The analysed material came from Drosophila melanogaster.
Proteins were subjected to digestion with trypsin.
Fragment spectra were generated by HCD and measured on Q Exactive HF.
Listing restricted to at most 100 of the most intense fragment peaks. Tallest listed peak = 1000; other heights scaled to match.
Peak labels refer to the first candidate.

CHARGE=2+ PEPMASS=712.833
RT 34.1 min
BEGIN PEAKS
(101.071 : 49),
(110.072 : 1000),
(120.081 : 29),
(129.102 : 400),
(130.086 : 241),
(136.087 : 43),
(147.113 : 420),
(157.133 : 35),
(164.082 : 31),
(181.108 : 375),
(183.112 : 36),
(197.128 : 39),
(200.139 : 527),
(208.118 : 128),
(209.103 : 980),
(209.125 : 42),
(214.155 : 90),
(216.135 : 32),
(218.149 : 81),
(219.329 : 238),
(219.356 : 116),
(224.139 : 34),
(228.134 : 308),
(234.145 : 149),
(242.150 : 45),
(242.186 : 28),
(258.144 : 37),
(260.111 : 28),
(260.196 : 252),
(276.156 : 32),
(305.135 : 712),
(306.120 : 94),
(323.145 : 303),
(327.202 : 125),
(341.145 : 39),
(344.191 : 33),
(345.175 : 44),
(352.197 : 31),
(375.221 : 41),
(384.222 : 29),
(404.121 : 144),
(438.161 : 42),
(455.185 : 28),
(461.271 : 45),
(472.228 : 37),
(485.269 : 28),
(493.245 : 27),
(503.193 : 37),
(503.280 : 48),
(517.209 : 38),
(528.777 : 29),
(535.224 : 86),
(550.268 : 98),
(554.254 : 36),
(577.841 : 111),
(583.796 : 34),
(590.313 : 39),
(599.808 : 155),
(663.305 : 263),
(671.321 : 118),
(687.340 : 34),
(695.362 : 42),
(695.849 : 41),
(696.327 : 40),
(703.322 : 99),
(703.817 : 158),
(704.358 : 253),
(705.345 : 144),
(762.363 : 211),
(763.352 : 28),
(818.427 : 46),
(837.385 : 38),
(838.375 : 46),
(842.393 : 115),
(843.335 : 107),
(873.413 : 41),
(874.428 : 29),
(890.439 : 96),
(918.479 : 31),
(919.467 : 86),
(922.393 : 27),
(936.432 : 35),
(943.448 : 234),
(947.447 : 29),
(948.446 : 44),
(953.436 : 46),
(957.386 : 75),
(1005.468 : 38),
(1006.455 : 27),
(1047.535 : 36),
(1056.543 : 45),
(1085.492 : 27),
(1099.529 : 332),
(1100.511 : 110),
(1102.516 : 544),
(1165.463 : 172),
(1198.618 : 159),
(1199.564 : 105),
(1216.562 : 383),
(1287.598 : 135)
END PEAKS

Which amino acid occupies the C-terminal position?
K (lysine).

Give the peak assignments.
- 101.071: Q immonium
- 110.072: H immonium
- 129.102: y1-H2O
- 130.086: y1-NH3
- 147.113: y1
- 181.108: a2
- 200.139: internal-QV-CO
- 209.103: b2
- 228.134: internal-QV
- 242.186: y2-H2O
- 260.196: y2
- 305.135: b3-H2O
- 306.120: b3-NH3
- 323.145: b3
- 341.145: internal-PDQ
- 375.221: y3
- 404.121: internal-C(+57.02)QD
- 455.185: internal-NPDQ
- 485.269: y4-H2O
- 503.193: internal-DQVC(+57.02)
- 503.280: y4
- 517.209: b5-H2O
- 535.224: b5
- 663.305: y5
- 703.817: precursor-H2O++
- 873.413: y7-NH3
- 890.439: y7
- 922.393: b8
- 1005.468: y8
- 1085.492: y9-NH3
- 1102.516: y9
- 1165.463: b10
- 1216.562: y10
- 1287.598: y11

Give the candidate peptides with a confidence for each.
HANPDQVC(+57.02)QDLK (very high)